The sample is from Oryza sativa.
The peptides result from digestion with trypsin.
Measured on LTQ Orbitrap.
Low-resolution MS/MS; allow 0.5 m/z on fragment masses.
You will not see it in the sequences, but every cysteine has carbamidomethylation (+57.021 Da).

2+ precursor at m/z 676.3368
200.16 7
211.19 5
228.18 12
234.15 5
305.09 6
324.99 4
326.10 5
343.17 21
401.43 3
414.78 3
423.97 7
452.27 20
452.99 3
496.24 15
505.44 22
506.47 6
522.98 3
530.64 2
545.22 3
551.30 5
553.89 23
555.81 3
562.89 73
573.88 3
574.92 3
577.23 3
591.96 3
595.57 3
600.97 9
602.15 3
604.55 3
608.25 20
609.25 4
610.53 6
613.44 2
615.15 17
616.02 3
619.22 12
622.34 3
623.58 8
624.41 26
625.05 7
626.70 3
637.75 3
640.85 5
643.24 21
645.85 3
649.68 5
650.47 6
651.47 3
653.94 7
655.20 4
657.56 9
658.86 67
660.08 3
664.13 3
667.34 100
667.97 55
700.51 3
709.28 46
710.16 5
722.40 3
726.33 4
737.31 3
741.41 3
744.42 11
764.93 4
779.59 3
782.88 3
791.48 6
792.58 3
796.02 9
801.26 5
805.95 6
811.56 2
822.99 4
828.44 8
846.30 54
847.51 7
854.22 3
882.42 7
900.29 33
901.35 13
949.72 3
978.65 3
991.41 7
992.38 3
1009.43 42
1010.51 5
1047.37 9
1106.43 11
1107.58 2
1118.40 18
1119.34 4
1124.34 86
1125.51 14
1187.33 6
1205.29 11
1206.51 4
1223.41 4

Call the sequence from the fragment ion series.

Precursor neutral mass is 1350.659 Da (m/z 676.3368, charge state 2+).

y ladder, starting at 19.018 for water plus a proton, read from the C-terminus:
y2 234.15: +215.13 = a gap that may be K/Q + S, or N + T (this step gives no order)
y3 305.09: +70.94 = A
y4 452.27: +147.18 = F
y5 551.30: +99.03 = V
y6 608.25: +56.95 = G
y7 709.28: +101.03 = T
y8 846.30: +137.02 = H
y9 1009.43: +163.13 = Y
y10 1124.34: +114.91 = D
What remains between the final y ion and the whole peptide (MH+)? 227.33 = a gap that may be A + R, or K/Q + V, or L/I + N (this step gives no order)

From the N-terminus, the b series, with one proton (1.007) as its origin:
b2 228.18: +227.17 = a gap that may be A + R, or K/Q + V, or L/I + N (this step gives no order)
b3 343.17: +114.99 = D
b5 643.24: +300.07 = a gap that may be H + Y, or N + W (this step gives no order)
b6 744.42: +101.18 = T
b7 801.26: +56.84 = G
b8 900.29: +99.03 = V
b9 1047.37: +147.08 = F
b10 1118.40: +71.03 = A
b11 1205.29: +86.89 = S
Whole peptide (MH+, less water) minus the last b ion: 128.37 = K/Q

Sequence with mass gaps: [227.17 Da]DYHTGVFAS(K/Q).

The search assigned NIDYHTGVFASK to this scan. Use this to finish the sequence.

227.17 = NI (calculated 227.127)
Total: 1350.657 Da calculated, 1350.659 Da from the precursor.

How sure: high
Explained peaks: 200.16 [a2]; 228.18 [b2]; 234.15 [y2]; 305.09 [y3]; 324.99 [b3-H2O]; 326.10 [b3-NH3]; 343.17 [b3]; 452.27 [y4]; 496.24 [y9-H2O 2+]; 505.44 [y9 2+]; 551.30 [y5]; 553.89 [y10-H2O 2+]; 562.89 [y10 2+]; 608.25 [y6]; 609.25 [y6 M+1]; 615.15 [a5]; 619.22 [y11 2+]; 643.24 [b5]; 667.34 [prec-H2O 2+]; 709.28 [y7]; 710.16 [y7 M+1]; 726.33 [b6-H2O]; 744.42 [b6]; 801.26 [b7]; 828.44 [y8-H2O]; 846.30 [y8]; 882.42 [b8-H2O]; 900.29 [b8]; 901.35 [b8 M+1]; 991.41 [y9-H2O]; 1009.43 [y9]; 1010.51 [y9 M+1]; 1047.37 [b9]; 1106.43 [y10-H2O]; 1107.58 [y10-H2O M+1]; 1118.40 [b10]; 1119.34 [b10 M+1]; 1124.34 [y10]; 1125.51 [y10 M+1]; 1205.29 [b11]